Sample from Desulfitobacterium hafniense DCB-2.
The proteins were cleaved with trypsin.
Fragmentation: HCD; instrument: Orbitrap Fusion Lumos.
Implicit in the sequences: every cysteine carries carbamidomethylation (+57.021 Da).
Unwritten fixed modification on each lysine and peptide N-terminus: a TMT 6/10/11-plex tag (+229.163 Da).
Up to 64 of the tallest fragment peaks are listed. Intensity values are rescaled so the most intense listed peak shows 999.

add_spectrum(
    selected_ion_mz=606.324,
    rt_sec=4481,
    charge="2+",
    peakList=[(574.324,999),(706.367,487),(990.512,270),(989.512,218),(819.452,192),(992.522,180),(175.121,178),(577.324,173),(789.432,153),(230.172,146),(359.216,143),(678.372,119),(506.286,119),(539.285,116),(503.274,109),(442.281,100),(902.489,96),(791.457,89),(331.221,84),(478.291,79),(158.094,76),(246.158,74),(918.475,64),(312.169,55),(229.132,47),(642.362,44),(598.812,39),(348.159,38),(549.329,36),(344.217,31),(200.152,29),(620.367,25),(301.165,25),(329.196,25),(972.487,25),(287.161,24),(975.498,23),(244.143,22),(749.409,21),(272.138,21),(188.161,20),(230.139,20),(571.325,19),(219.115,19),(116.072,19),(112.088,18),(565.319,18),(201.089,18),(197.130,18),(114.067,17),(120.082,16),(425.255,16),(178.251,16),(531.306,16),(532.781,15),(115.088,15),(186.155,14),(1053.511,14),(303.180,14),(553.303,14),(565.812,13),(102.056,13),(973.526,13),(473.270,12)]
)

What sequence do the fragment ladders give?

Neutral precursor mass: 1210.633 Da, from m/z 606.324 at charge 2+.

Starting from a proton (1.007), the b series reads from the N-terminus:
b1 359.216: +358.209 = E with the terminal +229.16
b2 506.286: +147.070 = F
b3 577.324: +71.038 = A
b4 706.367: +129.043 = E
b5 819.452: +113.085 = L/I
From the last b ion to the whole peptide (MH+ - H2O): 374.18 = residues left unassigned

What the steps support is EFAEL<374.18>; they leave the rest open. L is written for L/I.

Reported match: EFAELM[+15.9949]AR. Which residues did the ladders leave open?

M[+15.9949]AR weighs 374.174, for the gap of 374.18.
Its calculated mass is 1210.622 Da, and the precursor gives 1210.633.

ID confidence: 0.99
Interpreted peaks:
ion	m/z
imm(E)	102.056
imm(R-NH3)	112.088
imm(F)	120.082
y1-NH3	158.094
y1	175.121
y2-NH3	229.132
tag ion	230.172
y2	246.158
y3-CH4SO	329.196
a1	331.221
int. FAE	348.159
b1	359.216
y4-CH4SO	442.281
a2	478.291
b2	506.286
a3	549.329
y5-CH4SO	571.325
parent-CH4SO(2+)	574.324
b3	577.324
y6-CH4SO	642.362
a4	678.372
b4	706.367
y7-CH4SO	789.432
a5	791.457
b5	819.452
b6-CH4SO	902.489
b7-CH4SO	973.526